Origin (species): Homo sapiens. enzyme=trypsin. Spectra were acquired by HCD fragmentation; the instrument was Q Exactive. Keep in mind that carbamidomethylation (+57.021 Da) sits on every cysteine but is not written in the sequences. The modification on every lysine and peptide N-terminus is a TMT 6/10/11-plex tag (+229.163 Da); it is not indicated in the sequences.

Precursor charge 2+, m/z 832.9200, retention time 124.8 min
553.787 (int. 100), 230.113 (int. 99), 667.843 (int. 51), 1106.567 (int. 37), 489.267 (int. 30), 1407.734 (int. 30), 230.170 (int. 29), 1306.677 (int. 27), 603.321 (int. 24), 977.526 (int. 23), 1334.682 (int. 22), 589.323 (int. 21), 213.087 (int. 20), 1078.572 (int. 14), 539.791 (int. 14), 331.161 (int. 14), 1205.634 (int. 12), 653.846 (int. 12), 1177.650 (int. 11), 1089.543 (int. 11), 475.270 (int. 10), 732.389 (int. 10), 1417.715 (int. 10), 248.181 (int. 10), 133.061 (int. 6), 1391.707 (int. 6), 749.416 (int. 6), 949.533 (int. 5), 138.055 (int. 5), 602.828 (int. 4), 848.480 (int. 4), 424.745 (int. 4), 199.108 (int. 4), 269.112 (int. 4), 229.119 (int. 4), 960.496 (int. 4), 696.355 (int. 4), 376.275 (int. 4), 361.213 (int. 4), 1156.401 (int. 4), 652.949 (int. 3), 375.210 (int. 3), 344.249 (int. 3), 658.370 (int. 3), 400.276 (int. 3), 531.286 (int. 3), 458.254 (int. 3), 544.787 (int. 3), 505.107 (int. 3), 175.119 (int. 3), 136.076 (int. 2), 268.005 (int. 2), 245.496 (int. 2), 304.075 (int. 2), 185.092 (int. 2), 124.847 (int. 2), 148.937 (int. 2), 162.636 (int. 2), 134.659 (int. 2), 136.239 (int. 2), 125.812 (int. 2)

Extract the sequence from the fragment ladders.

Precursor m/z = 832.9200, charge = 2+, neutral mass = 1663.825 Da.

y series, reading in from the C-terminus, initial value water plus a proton (19.018):
y1 133.061: +114.043 = N
y2 230.113: +97.052 = P
y3 331.161: +101.048 = T
Step from the final y ion to the whole peptide (MH+): 1333.67 = a gap, left open

In the b series, reading runs from the N-terminus and begins at a proton (1.007):
b 749.416: +748.409 = a gap, left open
b 848.480: +99.064 = V
b 977.526: +129.046 = E
b 1106.567: +129.041 = E
b 1205.634: +99.067 = V
b 1334.682: +129.048 = E
Delta mass, final b ion to full peptide (MH+ minus water): 312.14 = a gap, left open

So far the sequence reads [gap 748.409]VEEVETPN, with masses in place of the unread parts.

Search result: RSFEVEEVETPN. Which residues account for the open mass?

[TMT6plex]-RSFE weighs 748.407, for the gap of 748.409.
Total: 1663.826 Da calculated, 1663.825 Da from the precursor.

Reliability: very strong, 99%
Fragment ions: 133.06 y1; 199.11 internal TP; 213.09 y2-NH3; 229.12 internal EV; 230.11 y2; 230.17 tag ion; 331.16 y3; 489.27 b6(2+); 544.79 b7-H2O(2+); 553.79 b7(2+); 603.32 b8(2+); 667.84 b9(2+); 732.39 b4-NH3; 749.42 b4; 848.48 b5; 949.53 a6; 960.50 b6-NH3; 977.53 b6; 1078.57 a7; 1089.54 b7-NH3; 1106.57 b7; 1205.63 b8; 1306.68 a9; 1334.68 b9; 1417.72 b10-H2O